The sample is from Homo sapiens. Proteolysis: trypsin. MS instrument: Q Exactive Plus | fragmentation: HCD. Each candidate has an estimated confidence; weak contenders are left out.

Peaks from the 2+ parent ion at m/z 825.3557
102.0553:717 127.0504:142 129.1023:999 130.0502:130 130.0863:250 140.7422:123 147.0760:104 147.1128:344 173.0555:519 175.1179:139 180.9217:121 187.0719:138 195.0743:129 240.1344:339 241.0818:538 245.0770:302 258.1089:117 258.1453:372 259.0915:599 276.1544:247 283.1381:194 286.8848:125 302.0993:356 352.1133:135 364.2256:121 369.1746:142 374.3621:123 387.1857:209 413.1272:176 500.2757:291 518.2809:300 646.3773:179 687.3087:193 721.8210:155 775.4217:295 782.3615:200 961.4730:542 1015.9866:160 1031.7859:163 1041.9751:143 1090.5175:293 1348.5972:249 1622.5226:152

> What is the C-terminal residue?
K (lysine).

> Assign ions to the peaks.
102.0553 = immonium E; 129.1023 = y_1-H2O; 130.0863 = y_1-NH3; 147.1128 = y_1; 173.0555 = b_2; 187.0719 = EG internal; 241.0818 = EE-H2O internal; 245.0770 = DE internal; 258.1453 = y_2-H2O; 259.0915 = EE internal; 276.1544 = y_2; 302.0993 = b_3; 387.1857 = y_3-H2O; 413.1272 = b_4-H2O; 500.2757 = y_4-H2O; 518.2809 = y_4; 646.3773 = y_5; 775.4217 = y_6; 961.4730 = y_8; 1090.5175 = y_9; 1348.5972 = y_11

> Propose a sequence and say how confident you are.
GDEEEEGEEKLEEK (confidence 99%)

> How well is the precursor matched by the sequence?
Compared with the calculated m/z (825.3549), the error amounts to +1.0 ppm.

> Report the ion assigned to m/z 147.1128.
m/z 147.1128, ion y_1, the last residue (K), charge 1+.

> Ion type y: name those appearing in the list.
y1, y2, y4, y5, y6, y8, y9 and y11.

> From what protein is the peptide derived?
Calnexin (CANX, P27824), residues 538 to 551.